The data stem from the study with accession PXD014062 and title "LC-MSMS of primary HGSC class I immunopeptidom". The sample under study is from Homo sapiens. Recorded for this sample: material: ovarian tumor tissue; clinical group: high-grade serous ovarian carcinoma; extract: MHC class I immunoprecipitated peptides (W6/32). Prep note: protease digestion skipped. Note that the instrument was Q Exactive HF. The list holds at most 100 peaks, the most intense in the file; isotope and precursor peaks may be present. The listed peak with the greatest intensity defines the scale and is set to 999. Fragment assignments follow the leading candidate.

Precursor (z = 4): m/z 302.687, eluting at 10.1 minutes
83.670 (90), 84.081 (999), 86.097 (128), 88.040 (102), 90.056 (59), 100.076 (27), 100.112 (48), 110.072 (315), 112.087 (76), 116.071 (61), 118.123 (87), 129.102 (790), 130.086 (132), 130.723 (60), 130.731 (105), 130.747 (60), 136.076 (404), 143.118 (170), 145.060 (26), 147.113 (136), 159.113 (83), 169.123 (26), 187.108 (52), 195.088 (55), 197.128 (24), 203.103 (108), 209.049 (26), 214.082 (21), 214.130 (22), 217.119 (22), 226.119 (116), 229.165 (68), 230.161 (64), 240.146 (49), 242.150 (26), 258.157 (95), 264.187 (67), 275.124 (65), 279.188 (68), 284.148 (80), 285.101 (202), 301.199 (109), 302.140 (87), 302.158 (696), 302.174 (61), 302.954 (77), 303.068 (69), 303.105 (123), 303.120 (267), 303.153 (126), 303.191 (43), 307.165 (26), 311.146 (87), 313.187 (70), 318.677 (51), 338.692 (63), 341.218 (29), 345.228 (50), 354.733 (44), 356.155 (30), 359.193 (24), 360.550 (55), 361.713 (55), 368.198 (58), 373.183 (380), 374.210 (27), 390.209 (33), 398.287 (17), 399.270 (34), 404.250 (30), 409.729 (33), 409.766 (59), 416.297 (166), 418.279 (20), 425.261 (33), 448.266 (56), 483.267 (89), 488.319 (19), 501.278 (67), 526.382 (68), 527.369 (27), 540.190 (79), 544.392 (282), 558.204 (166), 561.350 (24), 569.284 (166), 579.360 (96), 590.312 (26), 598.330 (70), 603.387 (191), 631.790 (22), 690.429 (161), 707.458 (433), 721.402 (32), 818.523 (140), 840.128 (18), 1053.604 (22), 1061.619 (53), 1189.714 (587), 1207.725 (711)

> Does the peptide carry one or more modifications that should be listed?
No, none to report.

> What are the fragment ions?
mz,ion
147.113,y1
416.297,y3
544.392,y4
707.458,y5
418.279,y6++
279.188,y6+++
258.157,b2
373.183,b3
501.278,b4
1061.619,b8
129.102,y1-H2O
130.086,y1-NH3
398.287,y3-H2O
399.270,y3-NH3
526.382,y4-H2O
527.369,y4-NH3
264.187,y4-NH3++
690.429,y5-NH3
818.523,y6-NH3
409.766,y6-NH3++
240.146,b2-H2O
356.155,b3-NH3
483.267,b4-H2O
230.161,a2
1207.725,prec
448.266,int(YKR)
561.350,int(YKRL)
84.081,imm. K-NH3
86.097,imm. L/I
88.040,imm. D
112.087,imm. R-NH3
136.076,imm. Y

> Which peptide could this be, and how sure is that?
- RTDKYKRLK | 99%

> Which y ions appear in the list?
y1, y3, y4, y5 and y6.

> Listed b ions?
b2, b3, b4 and b8.

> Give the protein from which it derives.
Calcium load-activated calcium channel (TMCO1, Q9UM00), residues 83 to 91.